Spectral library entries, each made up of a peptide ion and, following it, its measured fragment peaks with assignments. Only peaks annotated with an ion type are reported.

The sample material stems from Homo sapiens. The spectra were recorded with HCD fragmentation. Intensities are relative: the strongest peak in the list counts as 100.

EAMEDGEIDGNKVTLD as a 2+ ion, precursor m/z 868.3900
173.092 37 a2
187.144 74 internal TL-CO
201.087 100 b2
215.139 84 internal TL
247.128 78 y2
261.091 70 internal ME
314.118 87 b3-H2O
332.126 18 b3
376.119 43 internal MED
575.340 41 y5
615.209 17 b6-H2O
728.399 53 y7-H2O
744.248 34 b7-H2O
746.407 50 y7
762.271 35 b7
861.434 96 y8
974.514 56 y9
1160.578 57 y11
1275.605 49 y12
1388.607 33 b13
1404.641 31 y13
1489.651 19 b14
Probability: 99%

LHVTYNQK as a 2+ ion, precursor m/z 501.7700
110.071 21 imm(H)
129.102 12 y1-H2O
130.086 4 y1-NH3
136.075 4 imm(Y)
147.112 6 y1
209.139 12 internal HV-CO
223.155 21 a2
237.135 12 internal HV
243.108 5 internal NQ
251.150 100 b2
257.160 4 y2-H2O
258.144 12 y2-NH3
275.171 6 y2
332.207 3 b3-H2O
350.217 26 b3
372.187 7 y3-NH3
389.213 13 y3
436.224 4 y7-H2O^2
436.718 6 y7-NH3^2
445.229 56 y7^2
451.265 5 b4
478.228 4 internal VTYN
535.249 4 y4-NH3
552.276 13 y4
596.319 3 b5-H2O
636.297 6 y5-NH3
653.324 50 y5
728.367 4 b6
734.376 4 y6-H2O
735.368 9 y6-NH3
752.391 86 y6
889.446 4 y7
Probability: 99%

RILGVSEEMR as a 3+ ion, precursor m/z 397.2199
112.088 2 imm(R-NH3)
157.109 3 y1-H2O
158.093 4 y1-NH3
175.120 15 y1
189.088 14 internal SE-CO
199.073 3 internal SE-H2O
217.083 11 internal SE
242.199 3 a2
270.194 8 b2
289.134 5 y2-NH3
306.161 32 y2
313.705 2 b6^2
317.139 2 y5-H2O^2
326.144 3 y5^2
346.127 4 internal SEE
355.284 3 a3
383.279 7 b3
412.305 9 a4
417.194 7 y3-H2O
423.273 3 b4-NH3
435.205 41 y3
440.301 100 b4
511.375 38 a5
539.370 36 b5
546.238 9 y4-H2O
564.248 26 y4
598.405 2 a6
608.391 7 b6-H2O
626.402 5 b6
633.271 7 y5-H2O
651.281 59 y5
Probability: 99%

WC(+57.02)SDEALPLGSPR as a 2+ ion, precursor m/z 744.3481
159.091 75 imm(W)
175.119 6 y1
255.145 8 y2-NH3
272.171 10 y2
319.122 17 a2
347.116 17 b2
403.145 5 internal SDEA
416.223 11 y4
609.338 8 y6-NH3
626.360 100 y6
739.444 23 y7
810.482 25 y8
939.522 21 y9
1054.554 14 y10
1141.581 65 y11
1301.615 18 y12
Probability: 99%

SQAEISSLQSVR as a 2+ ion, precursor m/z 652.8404
101.071 30 imm(Q)
175.119 40 y1
199.071 14 b2-NH3
216.097 100 b2
287.134 36 b3
361.219 12 y3
416.176 20 b4
689.392 24 y6
776.425 88 y7
889.510 47 y8
1018.550 32 y9
1089.588 68 y10
Probability: 99%